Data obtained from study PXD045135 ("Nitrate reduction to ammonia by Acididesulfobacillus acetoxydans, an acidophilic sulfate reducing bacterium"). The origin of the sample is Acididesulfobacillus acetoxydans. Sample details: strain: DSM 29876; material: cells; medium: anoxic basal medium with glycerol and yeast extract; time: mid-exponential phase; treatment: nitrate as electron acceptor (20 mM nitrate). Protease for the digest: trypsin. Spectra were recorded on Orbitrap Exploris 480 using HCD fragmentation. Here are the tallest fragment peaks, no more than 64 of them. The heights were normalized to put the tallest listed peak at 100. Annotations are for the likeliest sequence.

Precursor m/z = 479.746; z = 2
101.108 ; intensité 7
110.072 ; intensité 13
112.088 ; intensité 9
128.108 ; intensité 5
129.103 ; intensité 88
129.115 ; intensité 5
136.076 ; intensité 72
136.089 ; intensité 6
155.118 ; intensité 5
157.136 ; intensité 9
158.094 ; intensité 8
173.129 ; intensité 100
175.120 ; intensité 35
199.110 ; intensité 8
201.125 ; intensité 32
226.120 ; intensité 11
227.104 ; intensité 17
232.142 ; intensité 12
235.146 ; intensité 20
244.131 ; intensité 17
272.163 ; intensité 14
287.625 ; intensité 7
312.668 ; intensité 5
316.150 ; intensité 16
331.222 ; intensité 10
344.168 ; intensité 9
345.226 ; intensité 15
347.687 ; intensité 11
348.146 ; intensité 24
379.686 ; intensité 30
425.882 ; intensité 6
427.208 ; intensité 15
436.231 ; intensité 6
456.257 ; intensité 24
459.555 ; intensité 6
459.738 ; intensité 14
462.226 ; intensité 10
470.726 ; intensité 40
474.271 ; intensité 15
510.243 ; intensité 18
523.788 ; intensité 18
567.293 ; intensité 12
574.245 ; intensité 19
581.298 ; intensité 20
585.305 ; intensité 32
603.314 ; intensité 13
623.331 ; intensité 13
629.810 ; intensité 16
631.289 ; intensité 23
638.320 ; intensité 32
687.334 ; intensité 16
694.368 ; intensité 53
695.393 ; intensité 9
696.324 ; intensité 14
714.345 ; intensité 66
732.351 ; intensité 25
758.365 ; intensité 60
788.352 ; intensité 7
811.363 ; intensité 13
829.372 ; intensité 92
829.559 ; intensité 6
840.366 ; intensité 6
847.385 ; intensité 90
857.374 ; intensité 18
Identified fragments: 110.072 is imm(H); 112.088 is imm(R-17); 129.115 is imm(R); 158.094 is y1-17; 173.129 is a2; 175.120 is y1; 201.125 is b2; 272.163 is b3; 287.625 is y4^2; 344.168 is y5^2; 347.687 is y6-64^2; 379.686 is y6^2; 427.208 is y3; 436.231 is y7^2; 510.243 is y4-64; 574.245 is y4; 623.331 is y5-64; 687.334 is y5; 694.368 is y6-64; 758.365 is y6
Possible identities: {"SIALM[Oxidation]HDR": "99%"}
Calculated monoisotopic mass: 957.4702 Da
Matched intensity: 33%
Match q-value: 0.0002
Protein: Glutamate synthase large subunit domain 1 stand-alone protein (DEACI_1340, A0A8S0XVY5)
Observed mass: 957.477 Da
Order not shown by the fragments: H6-D7